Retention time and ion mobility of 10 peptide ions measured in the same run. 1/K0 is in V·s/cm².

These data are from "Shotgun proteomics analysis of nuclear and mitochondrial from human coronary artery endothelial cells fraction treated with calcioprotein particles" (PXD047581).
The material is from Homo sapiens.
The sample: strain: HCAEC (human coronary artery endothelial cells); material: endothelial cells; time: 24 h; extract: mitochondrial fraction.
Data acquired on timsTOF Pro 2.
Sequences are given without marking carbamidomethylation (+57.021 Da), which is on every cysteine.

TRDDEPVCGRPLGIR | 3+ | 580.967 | 13.8 min | 0.861
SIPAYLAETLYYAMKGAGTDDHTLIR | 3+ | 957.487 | 50.9 min | 1.171
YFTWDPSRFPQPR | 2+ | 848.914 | 34.3 min | 1.060
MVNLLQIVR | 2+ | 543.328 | 42.6 min | 0.855
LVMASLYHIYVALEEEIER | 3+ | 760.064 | 52.7 min | 1.011
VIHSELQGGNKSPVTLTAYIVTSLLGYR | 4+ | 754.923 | 52.1 min | 0.892
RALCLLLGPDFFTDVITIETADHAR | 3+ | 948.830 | 51.8 min | 1.138
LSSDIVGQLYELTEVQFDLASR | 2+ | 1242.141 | 53.2 min | 1.378
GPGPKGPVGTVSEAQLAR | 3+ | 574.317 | 17.7 min | 0.793
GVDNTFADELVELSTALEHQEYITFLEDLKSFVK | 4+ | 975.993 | 54.5 min | 1.159